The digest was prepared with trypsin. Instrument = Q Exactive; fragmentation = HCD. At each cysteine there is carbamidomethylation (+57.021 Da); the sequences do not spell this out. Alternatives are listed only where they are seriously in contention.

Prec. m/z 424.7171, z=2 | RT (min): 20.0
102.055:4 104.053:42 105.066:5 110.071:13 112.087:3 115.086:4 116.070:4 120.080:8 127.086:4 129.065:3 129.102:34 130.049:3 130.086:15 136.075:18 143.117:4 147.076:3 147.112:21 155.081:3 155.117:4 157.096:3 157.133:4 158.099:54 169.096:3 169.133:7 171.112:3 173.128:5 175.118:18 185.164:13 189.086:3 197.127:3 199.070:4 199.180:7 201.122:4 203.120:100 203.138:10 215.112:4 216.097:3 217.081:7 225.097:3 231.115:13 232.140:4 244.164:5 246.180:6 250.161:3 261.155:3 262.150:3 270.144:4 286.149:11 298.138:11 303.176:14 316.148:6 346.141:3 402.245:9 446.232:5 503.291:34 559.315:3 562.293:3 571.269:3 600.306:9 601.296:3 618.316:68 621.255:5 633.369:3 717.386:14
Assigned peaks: 175.118 (y1), 232.140 (y2), 303.176 (y3), 402.245 (y4), 503.291 (y5), 618.316 (y6), 717.386 (y7), 231.115 (b2), 346.141 (b3), 215.112 (y2-NH3), 286.149 (y3-NH3), 600.306 (y6-H2O), 601.296 (y6-NH3), 203.120 (a2), 129.065 (internal AG), 143.117 (internal VA-CO), 171.112 (internal VA), 173.128 (internal TV-CO), 189.086 (internal DT-CO), 199.070 (internal DT-H2O), 201.122 (internal TV), 217.081 (internal DT), 298.138 (internal VDT-H2O), 316.148 (internal VDT), 104.053 (imm M), 112.087 (imm R-NH3)
Best candidate: MVDTVAGR
Confidence: 99%
Also possible: none
PTMs: none
Theoretical neutral mass: 847.4222 Da
Mass error: -3.0 ppm
Share of listed intensity explained: 57%
Bond coverage: 7 of 7
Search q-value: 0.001
Order not shown by the fragments: none